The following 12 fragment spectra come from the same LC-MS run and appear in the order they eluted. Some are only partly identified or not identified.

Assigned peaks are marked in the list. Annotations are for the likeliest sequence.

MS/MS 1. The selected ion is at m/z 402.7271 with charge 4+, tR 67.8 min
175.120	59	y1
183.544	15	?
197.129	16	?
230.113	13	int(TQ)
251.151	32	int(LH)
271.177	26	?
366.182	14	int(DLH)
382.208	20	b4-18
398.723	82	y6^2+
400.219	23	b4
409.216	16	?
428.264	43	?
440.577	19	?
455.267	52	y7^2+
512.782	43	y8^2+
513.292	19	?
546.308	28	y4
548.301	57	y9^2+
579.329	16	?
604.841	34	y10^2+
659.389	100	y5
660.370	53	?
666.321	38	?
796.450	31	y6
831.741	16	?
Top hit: LGTQLADLHLENKR
Conf.: confident
Lower-ranked matches: none

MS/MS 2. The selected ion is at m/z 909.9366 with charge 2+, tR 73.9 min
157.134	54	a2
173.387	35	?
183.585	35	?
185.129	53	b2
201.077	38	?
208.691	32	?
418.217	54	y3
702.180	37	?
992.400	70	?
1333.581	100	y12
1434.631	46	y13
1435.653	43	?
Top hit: ALVTTGANVNETDDWGR
Conf.: probable
Lower-ranked matches: none

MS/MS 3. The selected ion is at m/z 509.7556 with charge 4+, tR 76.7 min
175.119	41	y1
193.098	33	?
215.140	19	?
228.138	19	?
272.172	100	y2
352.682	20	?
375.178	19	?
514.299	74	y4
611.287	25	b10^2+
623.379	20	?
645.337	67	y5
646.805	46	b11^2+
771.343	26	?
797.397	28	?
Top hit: IPHWERGEESAVMLEPR
Conf.: probable
Lower-ranked matches: none

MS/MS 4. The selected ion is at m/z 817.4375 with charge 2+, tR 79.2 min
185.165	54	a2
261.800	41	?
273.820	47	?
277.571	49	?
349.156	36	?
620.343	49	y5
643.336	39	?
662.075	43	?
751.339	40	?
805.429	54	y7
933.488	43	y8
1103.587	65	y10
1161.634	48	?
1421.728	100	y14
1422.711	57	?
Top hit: LVSSSGGLQNAQFGIR
Conf.: probable
Lower-ranked matches: none

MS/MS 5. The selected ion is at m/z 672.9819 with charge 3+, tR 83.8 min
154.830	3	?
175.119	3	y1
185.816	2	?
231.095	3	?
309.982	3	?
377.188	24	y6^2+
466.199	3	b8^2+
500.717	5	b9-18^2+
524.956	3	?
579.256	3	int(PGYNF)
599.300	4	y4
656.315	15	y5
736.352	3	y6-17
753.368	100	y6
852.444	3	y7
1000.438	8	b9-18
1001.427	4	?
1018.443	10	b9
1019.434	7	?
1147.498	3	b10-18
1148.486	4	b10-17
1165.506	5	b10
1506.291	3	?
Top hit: LDDKNTDESFVPGYNFR
Conf.: probable
Lower-ranked matches: none

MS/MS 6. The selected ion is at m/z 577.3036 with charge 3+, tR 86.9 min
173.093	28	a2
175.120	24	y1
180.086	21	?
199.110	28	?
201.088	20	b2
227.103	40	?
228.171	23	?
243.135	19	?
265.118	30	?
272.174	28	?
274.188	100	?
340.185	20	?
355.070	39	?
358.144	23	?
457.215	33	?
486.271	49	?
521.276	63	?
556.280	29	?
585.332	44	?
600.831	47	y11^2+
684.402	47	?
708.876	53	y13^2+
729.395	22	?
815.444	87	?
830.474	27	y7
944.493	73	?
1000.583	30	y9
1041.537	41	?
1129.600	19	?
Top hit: AEITDAEGLGLKLEDR
Conf.: probable
Lower-ranked matches: none

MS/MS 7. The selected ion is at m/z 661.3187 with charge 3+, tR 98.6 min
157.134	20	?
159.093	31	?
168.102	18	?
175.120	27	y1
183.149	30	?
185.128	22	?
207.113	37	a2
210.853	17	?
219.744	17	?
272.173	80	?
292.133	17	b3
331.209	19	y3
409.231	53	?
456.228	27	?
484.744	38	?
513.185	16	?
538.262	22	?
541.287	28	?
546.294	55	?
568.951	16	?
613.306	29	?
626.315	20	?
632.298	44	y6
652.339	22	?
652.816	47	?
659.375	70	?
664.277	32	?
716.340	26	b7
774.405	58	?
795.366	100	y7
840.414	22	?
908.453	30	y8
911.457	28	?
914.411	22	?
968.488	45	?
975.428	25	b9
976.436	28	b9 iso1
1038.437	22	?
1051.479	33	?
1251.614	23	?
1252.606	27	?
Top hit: SFGSSHIMQVIYADDVGR
Conf.: probable
Lower-ranked matches: none

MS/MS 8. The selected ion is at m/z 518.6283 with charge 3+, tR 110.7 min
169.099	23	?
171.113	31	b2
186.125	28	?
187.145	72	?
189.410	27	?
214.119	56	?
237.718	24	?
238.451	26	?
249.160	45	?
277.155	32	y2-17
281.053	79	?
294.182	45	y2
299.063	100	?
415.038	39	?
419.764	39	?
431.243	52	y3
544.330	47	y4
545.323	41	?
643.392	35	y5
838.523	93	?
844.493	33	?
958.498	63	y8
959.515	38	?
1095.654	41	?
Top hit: LGIVNVDEAVLHFK
Conf.: probable
Lower-ranked matches: none

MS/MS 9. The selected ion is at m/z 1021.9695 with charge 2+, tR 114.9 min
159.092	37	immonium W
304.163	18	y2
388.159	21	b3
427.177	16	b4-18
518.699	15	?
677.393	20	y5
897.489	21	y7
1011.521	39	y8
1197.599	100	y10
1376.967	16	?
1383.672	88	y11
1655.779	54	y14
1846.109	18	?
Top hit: NSWGSQWGENGYFLIER
Conf.: probable
Lower-ranked matches: none

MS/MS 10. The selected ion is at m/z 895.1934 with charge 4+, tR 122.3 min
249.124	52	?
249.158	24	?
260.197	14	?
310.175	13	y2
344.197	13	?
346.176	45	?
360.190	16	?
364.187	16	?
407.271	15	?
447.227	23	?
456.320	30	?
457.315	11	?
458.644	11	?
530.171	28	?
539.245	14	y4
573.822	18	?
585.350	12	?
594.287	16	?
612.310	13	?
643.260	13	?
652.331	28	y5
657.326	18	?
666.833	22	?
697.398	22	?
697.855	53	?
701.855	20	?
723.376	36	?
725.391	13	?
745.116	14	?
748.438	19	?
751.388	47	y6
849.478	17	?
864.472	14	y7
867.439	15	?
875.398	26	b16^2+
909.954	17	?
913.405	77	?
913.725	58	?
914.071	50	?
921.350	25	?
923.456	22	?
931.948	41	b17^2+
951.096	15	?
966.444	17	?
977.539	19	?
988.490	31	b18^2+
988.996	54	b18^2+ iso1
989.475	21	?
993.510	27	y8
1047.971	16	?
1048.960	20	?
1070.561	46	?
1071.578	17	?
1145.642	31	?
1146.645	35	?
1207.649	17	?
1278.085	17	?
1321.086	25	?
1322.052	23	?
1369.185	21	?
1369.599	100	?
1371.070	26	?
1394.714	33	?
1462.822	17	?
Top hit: KLDTAYDELGNSGHFTLIYNQGFEIVLNDYK
Conf.: probable
Lower-ranked matches: none

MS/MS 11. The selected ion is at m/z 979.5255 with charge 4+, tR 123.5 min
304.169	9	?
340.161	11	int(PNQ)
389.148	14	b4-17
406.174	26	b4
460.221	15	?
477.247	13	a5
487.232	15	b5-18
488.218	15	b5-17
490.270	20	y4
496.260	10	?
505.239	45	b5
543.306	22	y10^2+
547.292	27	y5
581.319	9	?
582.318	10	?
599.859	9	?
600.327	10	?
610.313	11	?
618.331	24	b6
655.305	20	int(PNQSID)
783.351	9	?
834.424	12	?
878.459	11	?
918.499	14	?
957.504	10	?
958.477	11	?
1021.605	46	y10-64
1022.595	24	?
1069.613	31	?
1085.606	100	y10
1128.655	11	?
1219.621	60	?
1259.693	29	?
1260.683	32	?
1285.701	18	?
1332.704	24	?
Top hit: NSFGVIPSTPLAIHTPLMPNQSIDVSLPLNTLGPVM[Oxidation]K
Conf.: possible
Lower-ranked matches: none

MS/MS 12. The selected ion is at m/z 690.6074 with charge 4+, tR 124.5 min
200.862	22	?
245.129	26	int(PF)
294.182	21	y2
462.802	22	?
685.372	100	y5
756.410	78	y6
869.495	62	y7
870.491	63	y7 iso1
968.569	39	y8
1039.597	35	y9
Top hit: ESQELAQHAAEIGADGIAVIAPFFFK
Conf.: possible
Lower-ranked matches: none

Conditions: Sample origin: Mus musculus. Cleaved with trypsin. Spectra were acquired by HCD fragmentation; the instrument was Orbitrap Exploris 480.